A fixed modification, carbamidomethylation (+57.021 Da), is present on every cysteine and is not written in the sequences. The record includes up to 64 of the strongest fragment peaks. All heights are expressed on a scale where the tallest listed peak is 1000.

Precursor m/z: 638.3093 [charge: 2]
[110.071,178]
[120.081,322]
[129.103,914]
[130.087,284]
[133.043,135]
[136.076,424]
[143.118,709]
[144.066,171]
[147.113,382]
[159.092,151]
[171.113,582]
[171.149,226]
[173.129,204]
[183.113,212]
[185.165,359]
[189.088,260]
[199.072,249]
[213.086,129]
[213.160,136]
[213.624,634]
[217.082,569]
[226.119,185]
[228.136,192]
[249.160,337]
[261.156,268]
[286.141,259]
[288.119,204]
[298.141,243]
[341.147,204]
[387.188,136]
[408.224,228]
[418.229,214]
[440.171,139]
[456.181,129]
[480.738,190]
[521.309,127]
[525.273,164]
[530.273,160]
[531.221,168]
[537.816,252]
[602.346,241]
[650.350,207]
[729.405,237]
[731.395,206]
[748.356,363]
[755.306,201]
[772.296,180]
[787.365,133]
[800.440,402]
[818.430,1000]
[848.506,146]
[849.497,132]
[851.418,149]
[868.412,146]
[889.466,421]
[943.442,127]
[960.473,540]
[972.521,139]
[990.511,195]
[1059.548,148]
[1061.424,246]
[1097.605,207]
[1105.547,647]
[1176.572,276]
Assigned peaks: 147.113 [y1 +K]; 261.156 [y2 +N]; 408.224 [y3 +F]; 521.309 [y4 +I]; 729.405 [y6 +AH]; 800.440 [y7 +A]; 960.473 [y8 +C]; 480.738 [y8(2+)]; 1059.548 [y9 +V]; 530.273 [y9(2+)]; 217.082 [b2 +DT]; 755.306 [b7]; 129.103 [y1-18]; 130.087 [y1-17]; 943.442 [y8-17]; 199.072 [b2-18]; 298.141 [b3-18]; 189.088 [a2]; 440.171 [int CAAH]; 110.071 [imm. H]; 120.081 [imm. F]; 133.043 [imm. C(cam)]
Leading candidate: DTVCAAHIFNK [99%]
Mods: only the fixed ones
Formula: C55H86N16O17S
Calculated mass: 1274.6078 Da
Matched intensity: 36%
Bond coverage: 8 of 10
Protein: Epoxide hydrolase (ephx1, Q7ZVB4)
Protein positions: 197-207
Species: Danio rerio
Measured neutral mass: 1274.604 Da

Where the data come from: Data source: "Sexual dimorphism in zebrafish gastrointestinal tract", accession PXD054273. The specimen is from Danio rerio. Label-free proteomics of the zebrafish gastrointestinal tract to identify proteins underlying sexual dimorphism in digestion, absorption and drug metabolism. Sample details: material: gastrointestinal tract. Enzymatic digestion was performed using trypsin. Mass spectrometer Q Exactive HF, fragmentation HCD.